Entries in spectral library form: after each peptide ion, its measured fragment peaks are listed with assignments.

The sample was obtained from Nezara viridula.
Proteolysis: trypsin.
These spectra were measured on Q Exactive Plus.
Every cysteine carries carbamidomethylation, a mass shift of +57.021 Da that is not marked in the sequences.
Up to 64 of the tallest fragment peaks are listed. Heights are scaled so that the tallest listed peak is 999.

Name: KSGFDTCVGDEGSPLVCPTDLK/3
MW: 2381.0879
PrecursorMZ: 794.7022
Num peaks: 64
173.055 49 internal GD
183.149 248 internal PL-28
211.144 215 internal PL
217.081 24 internal DT
232.111 26 internal CV-28
245.076 63 internal DE
256.092 24
260.106 67 internal CV
260.196 263 y2
294.181 49
302.097 100 internal GDE
310.212 80 internal PLV
314.134 60 internal PTD
359.123 22
375.225 30 y3
392.218 26
427.219 23 internal PTDL
470.242 59 internal PLVC
473.253 27 y8^2+
474.165 97 internal CPTD
476.270 24 y4
521.783 687 y9^2+
534.225 26 b10^2+
535.250 112 b5
568.260 25
573.238 23
573.324 507 y5
584.811 26 y11-18^2+
587.248 31
594.306 53
598.747 23 b11^2+
618.265 22
627.257 27 b12^2+
636.297 86 b6
661.769 25 b13-18^2+
662.267 81 b13-17^2+
676.297 22
696.301 31
705.320 29
715.341 55 y6-18
716.332 84 y6-17
733.355 678 y6
783.369 208
789.037 23
796.323 174 b7
832.422 508 y7
867.399 27 a8
885.489 22
895.394 255 b8
897.428 24
945.509 204 y8
952.422 84 b9
1042.559 999 y9
1067.448 236 b10
1068.436 96
1129.587 67 y10
1186.616 130 y11
1196.492 72 b11
1253.510 100 b12
1312.565 23
1315.661 22 y12
1322.524 146 b13-18
1340.540 373 b13
1487.682 24
Match confidence: firm

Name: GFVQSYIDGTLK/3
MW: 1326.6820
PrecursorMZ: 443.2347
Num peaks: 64
101.071 70 imm Q
117.102 88
119.049 23
120.081 555 imm F
129.102 166 y1-18
130.086 70 y1-17
133.086 128
136.075 999 imm Y
147.112 219 y1
177.102 660 a2
187.144 22
198.087 48 internal QS-18
205.097 255 b2
211.107 61
216.097 52 internal QS
223.107 98 internal SY-28
228.098 36
228.134 243 internal VQ
229.118 39 internal ID
235.107 110
249.160 25
251.102 49 internal SY
251.125 25
256.092 110 internal DGT-18
259.143 41
259.639 20
260.196 171 y2
263.101 22
273.086 25
274.101 136 internal DGT
292.129 47
297.155 56 internal VQS-18
304.165 121 b3
315.166 63 internal VQS
318.660 47
323.138 38
341.184 37
361.244 59 y3
369.176 104
387.188 55 internal IDGT
392.158 45
400.254 93 y4-18
418.265 348 y4
419.156 22
420.152 25
432.223 48 b4
437.179 82
450.233 20
501.244 50 b5-18
503.762 65 y9-18^2+
508.249 23
515.282 129 y5-18
516.275 25
519.257 85 b5
533.292 916 y5
536.248 23
554.256 22
621.334 42
622.337 45
628.365 51 y6-18
646.376 423 y6
664.311 24 b6-18
809.441 54 y7
896.469 130 y8
Match confidence: firm

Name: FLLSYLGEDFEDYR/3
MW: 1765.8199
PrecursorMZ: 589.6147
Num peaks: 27
133.086 96
136.075 261 imm Y
159.076 105 internal GE-28
175.118 106 y1
187.071 106 internal GE
232.720 92
233.164 233 a2
235.106 103 internal DF-28
244.165 102
261.159 307 b2
263.101 64 internal DF
263.138 106
302.097 108 internal GED
311.140 67
338.182 999 y2
346.175 91 internal LSY-18
364.185 103 internal LSY
367.231 83
453.207 111 y3
477.267 67 internal LLSY
493.244 109
511.251 66
582.253 346 y4
729.323 469 y5
844.347 455 y6
1012.402 96 y8-18
1030.416 338 y8
Match confidence: firm

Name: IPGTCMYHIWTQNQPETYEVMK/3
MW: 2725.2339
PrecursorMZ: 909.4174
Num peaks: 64
199.107 94 internal PE-28
204.134 63
211.144 55 b2
227.102 188 internal PE
243.108 65 internal QN
278.152 126 y2
284.123 160
364.164 123
369.212 171 b4
377.221 97 y3
397.207 164
424.164 94
466.710 55
480.706 183 b8^2+
498.737 77 y8^2+
506.263 75 y4
527.228 150
537.248 81 b9^2+
560.271 61
581.328 54
620.253 81 internal PETYE
624.271 67
630.286 56 b10^2+
640.312 69
669.326 65 y5
680.810 59 b11^2+
710.254 56
719.323 74 internal PETYEV
745.325 92
753.834 84
770.373 89 y6
787.376 65
800.840 63
801.861 68 b13^2+
802.359 88 b13^2+ isotope
809.350 146
810.364 137
816.888 408
817.389 640
847.317 133
852.904 64
865.889 100 b14^2+
866.048 83
866.386 230
871.726 82 y21^3+
899.418 66 y7
960.405 301 b8
972.458 156
996.469 999 y8
1073.498 336 b9
1107.505 105 y9-17
1124.526 69 y9
1146.487 66
1236.570 316
1238.573 323 y10
1258.568 95
1307.094 69
1349.622 89
1366.625 70 y11
1406.674 150
1407.676 154
1467.679 150 y12
1633.760 58
1653.757 116 y13
Match confidence: firm

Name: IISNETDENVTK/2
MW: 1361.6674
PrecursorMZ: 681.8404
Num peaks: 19
129.102 60 y1-18
147.113 39 y1
199.180 999 a2
202.082 50 internal SN
227.175 250 b2
248.160 69 y2
461.269 99 y4
590.311 37 y5
658.293 53
705.340 40 y6
806.391 206 y7
889.350 40
935.432 69 y8
1049.466 145 y9
1119.475 50 y10-17
1120.492 60
1136.506 795 y10
1138.491 129
1249.584 59 y11
Match confidence: firm